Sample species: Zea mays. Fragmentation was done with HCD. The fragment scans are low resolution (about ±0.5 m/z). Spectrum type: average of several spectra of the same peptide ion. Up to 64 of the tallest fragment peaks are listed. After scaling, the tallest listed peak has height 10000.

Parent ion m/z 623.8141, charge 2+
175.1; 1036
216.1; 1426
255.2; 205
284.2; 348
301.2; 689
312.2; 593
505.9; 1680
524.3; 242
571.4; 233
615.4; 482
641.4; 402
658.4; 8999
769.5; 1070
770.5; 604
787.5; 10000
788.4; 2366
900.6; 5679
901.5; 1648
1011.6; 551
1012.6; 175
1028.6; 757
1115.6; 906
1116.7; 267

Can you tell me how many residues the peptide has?
It has 12 residues.

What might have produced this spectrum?
1. MSQIEGIGAANR | 0.99

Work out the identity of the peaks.
175.1	y(1)
301.2	y(6)++
658.4	y(7)
787.5	y(8)
900.6	y(9)
1028.6	y(10)
1115.6	y(11)
641.4	y(7)-NH3
769.5	y(8)-H2O
1011.6	y(10)-NH3
505.9	y(10)-H2O++
571.4	b(5)-H2O
788.4	y(8) 13C
901.5	y(9) 13C
1012.6	y(10)-NH3 13C
1116.7	y(11) 13C

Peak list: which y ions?
y1, y6, y7, y8, y9, y10 and y11.

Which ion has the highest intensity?
The annotation at m/z 787.5 is y(8), which stands for the last 8 residues (EGIGAANR), charge 1+.